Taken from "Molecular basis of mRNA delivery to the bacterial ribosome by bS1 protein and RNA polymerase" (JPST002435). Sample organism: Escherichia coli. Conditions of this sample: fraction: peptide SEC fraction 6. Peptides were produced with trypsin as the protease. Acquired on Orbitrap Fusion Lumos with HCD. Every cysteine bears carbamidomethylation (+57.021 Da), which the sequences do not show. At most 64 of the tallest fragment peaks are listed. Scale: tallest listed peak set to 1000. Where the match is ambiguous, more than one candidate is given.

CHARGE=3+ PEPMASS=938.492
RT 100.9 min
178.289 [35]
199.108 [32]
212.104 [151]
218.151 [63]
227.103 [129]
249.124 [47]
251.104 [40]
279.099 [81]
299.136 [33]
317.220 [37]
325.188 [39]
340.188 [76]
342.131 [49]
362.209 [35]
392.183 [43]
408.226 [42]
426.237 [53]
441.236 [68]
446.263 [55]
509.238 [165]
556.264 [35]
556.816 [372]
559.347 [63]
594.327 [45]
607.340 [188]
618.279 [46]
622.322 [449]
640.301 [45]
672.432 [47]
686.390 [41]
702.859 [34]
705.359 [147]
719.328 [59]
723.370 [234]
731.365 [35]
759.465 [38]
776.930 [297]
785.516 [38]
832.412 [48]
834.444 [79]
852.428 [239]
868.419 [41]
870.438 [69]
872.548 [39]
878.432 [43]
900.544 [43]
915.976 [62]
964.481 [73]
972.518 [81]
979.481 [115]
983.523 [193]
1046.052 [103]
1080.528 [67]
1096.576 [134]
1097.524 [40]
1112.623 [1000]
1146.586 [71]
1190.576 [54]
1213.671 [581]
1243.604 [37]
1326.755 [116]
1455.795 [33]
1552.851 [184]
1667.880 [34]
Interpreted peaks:
y10	1112.623
y11	1213.671
b6	622.322
y10++	556.816
y14++	776.930
b8-H2O	852.428
b7	723.370
b9	983.523
y11++	607.340
y14	1552.851
b5	509.238
internal PN	212.104
b7-H2O	705.359
y19++	1096.576
internal PE	227.103
y12	1326.755
y18++	1046.052
y17++	972.518
internal YD	279.099
y15++	834.444
internal PEI	340.188
b10	1146.586
b8	870.438
internal PEIT	441.236
y2	218.151
y5	559.347
y16++	915.976
y4	446.263
internal PNLT	426.237
internal DPE	342.131
y6	672.432
internal TF	249.124
a6	594.327
y8	900.544
internal IYD	392.183
internal PNLTFI	686.390
internal YD-CO	251.104
internal PNL	325.188
y7	785.516
y3	317.220
b11-H2O	1243.604
internal LTF	362.209
y15	1667.880
internal SPN	299.136
y13	1455.795
internal TP	199.108
Best hit: (-17.03)-QVSPNLTFIYDPEITPDDLLLEVAK (confidence 99%)
Modifications: cyclisation to pyroglutamate on the N-terminus | Formula: C130H201N27O42 | Monoisotopic mass: 2812.4422 Da | Matched intensity: 87% | Cleavages seen: 18 of 24 | Protein match: Uncharacterized protein YjjI (yjjI, P37342) | Protein positions: 182-206 | Organism: Escherichia coli | Observed mass: 2812.454 Da | Order not shown by the fragments: Q1-N5, P16-D17, A24-K25